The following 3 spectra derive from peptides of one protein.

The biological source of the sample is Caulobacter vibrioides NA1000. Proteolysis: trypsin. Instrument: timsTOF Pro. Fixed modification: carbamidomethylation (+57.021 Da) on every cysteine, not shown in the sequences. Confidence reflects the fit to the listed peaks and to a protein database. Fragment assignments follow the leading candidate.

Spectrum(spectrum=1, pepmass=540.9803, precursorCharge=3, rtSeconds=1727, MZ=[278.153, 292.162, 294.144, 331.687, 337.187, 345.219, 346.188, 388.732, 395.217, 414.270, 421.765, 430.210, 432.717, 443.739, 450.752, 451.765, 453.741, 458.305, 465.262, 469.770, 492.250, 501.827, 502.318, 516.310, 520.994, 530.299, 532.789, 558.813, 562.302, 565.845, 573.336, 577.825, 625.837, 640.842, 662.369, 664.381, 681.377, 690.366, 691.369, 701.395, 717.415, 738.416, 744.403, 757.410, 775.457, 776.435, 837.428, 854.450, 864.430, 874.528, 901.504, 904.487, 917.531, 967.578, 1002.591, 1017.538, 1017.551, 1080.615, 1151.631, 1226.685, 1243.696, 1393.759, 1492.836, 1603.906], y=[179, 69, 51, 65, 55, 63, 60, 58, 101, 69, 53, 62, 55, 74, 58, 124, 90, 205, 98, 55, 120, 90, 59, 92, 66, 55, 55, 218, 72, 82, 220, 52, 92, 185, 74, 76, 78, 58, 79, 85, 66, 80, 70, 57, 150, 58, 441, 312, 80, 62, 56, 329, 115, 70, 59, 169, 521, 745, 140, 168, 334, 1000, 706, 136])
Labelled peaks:
278.153	y2 +MK
492.250	y4 +DV
1151.631	y10
640.842	y11²⁺ +E
1393.759	y12 +L
465.262	y12³⁺
1492.836	y13 +V
917.531	b8
450.752	b8-NH3²⁺
562.302	internal PHIVD
Proposed peptide: KVLEGRPHIVDVMK (99%)

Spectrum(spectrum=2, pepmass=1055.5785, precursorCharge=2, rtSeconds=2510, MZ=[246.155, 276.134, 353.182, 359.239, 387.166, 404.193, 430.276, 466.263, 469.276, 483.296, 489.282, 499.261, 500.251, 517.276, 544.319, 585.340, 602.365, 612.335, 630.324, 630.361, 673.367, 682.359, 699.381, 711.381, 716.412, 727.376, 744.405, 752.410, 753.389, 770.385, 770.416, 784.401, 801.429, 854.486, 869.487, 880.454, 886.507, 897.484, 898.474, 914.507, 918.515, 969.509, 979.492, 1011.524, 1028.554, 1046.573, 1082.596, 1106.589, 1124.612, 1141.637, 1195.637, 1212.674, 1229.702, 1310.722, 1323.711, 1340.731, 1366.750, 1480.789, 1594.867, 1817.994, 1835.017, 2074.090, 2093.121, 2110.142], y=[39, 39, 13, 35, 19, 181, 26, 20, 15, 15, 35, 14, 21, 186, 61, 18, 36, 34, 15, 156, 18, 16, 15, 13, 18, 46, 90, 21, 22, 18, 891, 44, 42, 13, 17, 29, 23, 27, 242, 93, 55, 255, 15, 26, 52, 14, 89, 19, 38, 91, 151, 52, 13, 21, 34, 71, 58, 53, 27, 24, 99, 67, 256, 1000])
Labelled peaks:
246.155	y2 +AR
359.239	y3 +I
430.276	y4 +A
544.319	y5 +N
673.367	y6 +E
770.416	y7 +P
898.474	y8 +Q
969.509	y9 +A
1082.596	y10 +I
1366.750	y13 +GLN
1480.789	y14 +N
1835.017	y17 +QLL
276.134	b2 +FQ
404.193	b3 +Q
517.276	b4 +L
630.361	b5 +L
744.405	b6 +N
801.429	b7 +G
914.507	b8 +L
1028.554	b9 +N
1141.637	b10 +I
1212.674	b11 +A
1340.731	b12 +Q
752.410	y7-H2O
753.389	y7-NH3
1817.994	y17-NH3
387.166	b3-NH3
499.261	b4-H2O
500.251	b4-NH3
727.376	b6-NH3
784.401	b7-NH3
897.484	b8-NH3
1011.524	b9-NH3
1124.612	b10-NH3
1195.637	b11-NH3
1323.711	b12-NH3
489.282	a4
602.365	a5
716.412	a6
1046.573	prec-H2O²⁺
2110.142	prec
469.276	internal QLLN
483.296	internal QQLL
Proposed peptide: FQQLLNGLNIAQPENAIAR (99%)

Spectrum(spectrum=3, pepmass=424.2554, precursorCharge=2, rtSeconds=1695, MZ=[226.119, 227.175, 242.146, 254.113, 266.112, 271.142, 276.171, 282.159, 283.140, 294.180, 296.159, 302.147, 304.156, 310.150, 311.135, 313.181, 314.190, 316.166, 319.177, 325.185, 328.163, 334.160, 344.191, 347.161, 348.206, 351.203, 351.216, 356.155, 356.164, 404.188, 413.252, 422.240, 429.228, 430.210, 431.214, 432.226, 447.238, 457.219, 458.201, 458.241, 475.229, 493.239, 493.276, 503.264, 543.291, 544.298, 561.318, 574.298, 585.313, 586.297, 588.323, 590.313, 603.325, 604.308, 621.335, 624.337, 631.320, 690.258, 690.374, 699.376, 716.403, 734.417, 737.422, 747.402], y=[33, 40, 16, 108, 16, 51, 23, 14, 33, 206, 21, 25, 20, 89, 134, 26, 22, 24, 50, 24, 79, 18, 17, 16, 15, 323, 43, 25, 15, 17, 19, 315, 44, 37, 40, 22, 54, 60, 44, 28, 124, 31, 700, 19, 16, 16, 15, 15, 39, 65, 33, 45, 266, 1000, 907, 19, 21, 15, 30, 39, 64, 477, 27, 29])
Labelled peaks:
294.180	y2 +FK
351.203	y3 +G
422.240	y4 +A
493.276	y5 +A
621.335	y6 +Q
734.417	y7 +L
227.175	b2 +LL
276.171	y2-H2O
604.308	y6-NH3
271.142	internal QAA
328.163	internal QAAG
Proposed peptide: LLQAAGFK (99%)

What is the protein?
Carbamoyl phosphate synthase large chain (carB, Q9A4D6).

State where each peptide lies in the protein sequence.
FQQLLNGLNIAQPENAIAR (690-708), LLQAAGFK (989-996), KVLEGRPHIVDVMK (1019-1032).

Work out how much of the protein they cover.
41/1099 residues (4%).